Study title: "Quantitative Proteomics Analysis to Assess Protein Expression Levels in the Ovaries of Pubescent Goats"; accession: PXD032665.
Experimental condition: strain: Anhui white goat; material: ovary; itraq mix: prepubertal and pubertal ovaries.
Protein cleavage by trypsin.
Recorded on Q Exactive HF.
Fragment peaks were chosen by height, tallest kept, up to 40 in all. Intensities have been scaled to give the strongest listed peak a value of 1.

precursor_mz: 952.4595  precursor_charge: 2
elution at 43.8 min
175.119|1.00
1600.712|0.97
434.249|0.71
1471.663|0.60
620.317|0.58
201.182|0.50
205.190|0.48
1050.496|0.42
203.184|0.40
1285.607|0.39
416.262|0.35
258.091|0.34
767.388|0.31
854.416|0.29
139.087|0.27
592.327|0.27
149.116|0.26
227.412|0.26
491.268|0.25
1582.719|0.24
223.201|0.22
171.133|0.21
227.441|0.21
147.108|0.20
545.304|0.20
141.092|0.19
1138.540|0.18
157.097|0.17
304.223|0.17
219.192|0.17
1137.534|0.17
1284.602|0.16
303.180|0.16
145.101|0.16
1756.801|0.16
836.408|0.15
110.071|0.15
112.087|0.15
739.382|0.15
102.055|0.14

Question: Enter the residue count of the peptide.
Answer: 13 residues long.

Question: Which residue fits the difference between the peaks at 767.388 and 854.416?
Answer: Measured gap 87.028 versus residue mass 87.032: a match to serine (S).

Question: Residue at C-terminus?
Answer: Arginine (R).

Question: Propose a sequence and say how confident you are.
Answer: (itraq8)-EGEFSPC(cam)FTELQR
Certainty: confident, 99%
Runners-up: none in contention

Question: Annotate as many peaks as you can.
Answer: 175.119 = y1; 303.180 = y2; 416.262 = y3; 545.304 = y4; 1050.496 = y8; 1137.534 = y9; 1284.602 = y10; 434.249 = b1; 491.268 = b2; 620.317 = b3; 767.388 = b4; 854.416 = b5; 836.408 = b5-H2O; 592.327 = a3; 258.091 = int(PC(cam)); 102.055 = Imm-E; 112.087 = Imm-R-NH3; 1138.540 = y9 isotope

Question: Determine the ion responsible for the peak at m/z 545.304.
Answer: What appears at m/z 545.304 is y4, namely the last 4 residues (ELQR), charge 1+.